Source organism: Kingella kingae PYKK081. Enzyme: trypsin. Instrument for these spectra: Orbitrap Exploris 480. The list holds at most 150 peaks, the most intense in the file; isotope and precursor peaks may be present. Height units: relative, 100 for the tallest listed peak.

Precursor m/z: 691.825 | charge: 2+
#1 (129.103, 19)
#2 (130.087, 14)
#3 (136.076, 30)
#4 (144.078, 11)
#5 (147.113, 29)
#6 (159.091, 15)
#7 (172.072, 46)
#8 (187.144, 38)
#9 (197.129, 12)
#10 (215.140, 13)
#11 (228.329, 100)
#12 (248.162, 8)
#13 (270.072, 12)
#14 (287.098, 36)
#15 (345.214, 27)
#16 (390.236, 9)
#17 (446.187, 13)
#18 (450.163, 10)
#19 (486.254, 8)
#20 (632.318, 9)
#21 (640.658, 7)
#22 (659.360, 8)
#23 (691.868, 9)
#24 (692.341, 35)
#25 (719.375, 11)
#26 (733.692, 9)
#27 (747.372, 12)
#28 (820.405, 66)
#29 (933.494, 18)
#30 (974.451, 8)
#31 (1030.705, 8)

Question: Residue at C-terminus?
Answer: It is lysine (K).

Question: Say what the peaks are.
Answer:
147.113 y1
632.318 y5
820.405 y7
933.494 y8
172.072 b2
287.098 b3
450.163 b4
129.103 y1-H2O
130.087 y1-NH3
486.254 y4-NH3
270.072 b3-NH3
144.078 a2
187.144 int. IT-CO
197.129 int. IT-H2O
215.140 int. IT
446.187 int. TSEQ
136.076 Y immonium

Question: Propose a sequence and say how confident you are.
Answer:
  NGDYITSEQIDK, very strong

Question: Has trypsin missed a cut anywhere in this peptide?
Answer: Zero.

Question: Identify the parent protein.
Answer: Cytolysin RtxA (rtxA, A1YKW7), residues 872 to 883; the same sequence is also encoded elsewhere (other genes: 1).